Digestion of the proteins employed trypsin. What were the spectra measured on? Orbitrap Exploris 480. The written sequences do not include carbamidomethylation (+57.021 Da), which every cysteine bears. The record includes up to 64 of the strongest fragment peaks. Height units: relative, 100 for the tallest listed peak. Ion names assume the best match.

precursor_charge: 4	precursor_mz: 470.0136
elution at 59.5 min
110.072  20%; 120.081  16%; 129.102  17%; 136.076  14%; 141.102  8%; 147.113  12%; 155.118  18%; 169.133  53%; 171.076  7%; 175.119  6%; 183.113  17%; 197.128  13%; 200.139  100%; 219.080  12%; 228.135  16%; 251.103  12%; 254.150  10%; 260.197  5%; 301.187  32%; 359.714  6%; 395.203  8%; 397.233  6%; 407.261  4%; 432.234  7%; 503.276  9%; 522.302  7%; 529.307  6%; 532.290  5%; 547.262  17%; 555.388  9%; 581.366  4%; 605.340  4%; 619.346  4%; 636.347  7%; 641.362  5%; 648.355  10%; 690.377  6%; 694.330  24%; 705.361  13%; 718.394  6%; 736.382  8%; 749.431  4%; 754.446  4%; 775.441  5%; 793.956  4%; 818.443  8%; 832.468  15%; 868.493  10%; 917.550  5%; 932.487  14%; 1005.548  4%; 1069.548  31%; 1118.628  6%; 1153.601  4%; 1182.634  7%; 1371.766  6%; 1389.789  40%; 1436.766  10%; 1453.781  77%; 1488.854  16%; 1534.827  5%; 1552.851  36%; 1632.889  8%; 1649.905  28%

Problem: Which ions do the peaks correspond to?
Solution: 147.113 y1+ +K, 301.187 y3+ +PG, 705.361 y6+ +EM(ox)K, 818.443 y7+ +I, 932.487 y8+ +N, 1069.548 y9+ +H, 1182.634 y10+ +L, 648.355 y11++ +L, 1453.781 y13+ +GT, 1552.851 y14+ +V, 1649.905 y15+ +P, 228.135 b2+ +NI, 129.102 y1-H2O+, 641.362 y6-CH4SO+, 754.446 y7-CH4SO+, 868.493 y8-CH4SO+, 1005.548 y9-CH4SO+, 1118.628 y10-CH4SO+, 690.377 y12-NH3++, 1389.789 y13-CH4SO+, 1436.766 y13-NH3+, 718.394 y13-H2O++, 1488.854 y14-CH4SO+, 1632.889 y15-NH3+, 200.139 a2+, 169.133 internal PV-CO, 197.128 internal PV, 254.150 internal PVG, 581.366 internal PVGTLL, 110.072 immonium H

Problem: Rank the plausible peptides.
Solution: NIPVGTLLHNIEM(ox)KPGK, 0.99

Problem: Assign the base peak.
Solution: At m/z 200.139: a2+, corresponding to the first 2 residues (NI), charge 1+, minus CO.

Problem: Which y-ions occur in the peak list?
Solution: y1, y3, y6, y7, y8, y9, y10, y11, y13, y14 and y15.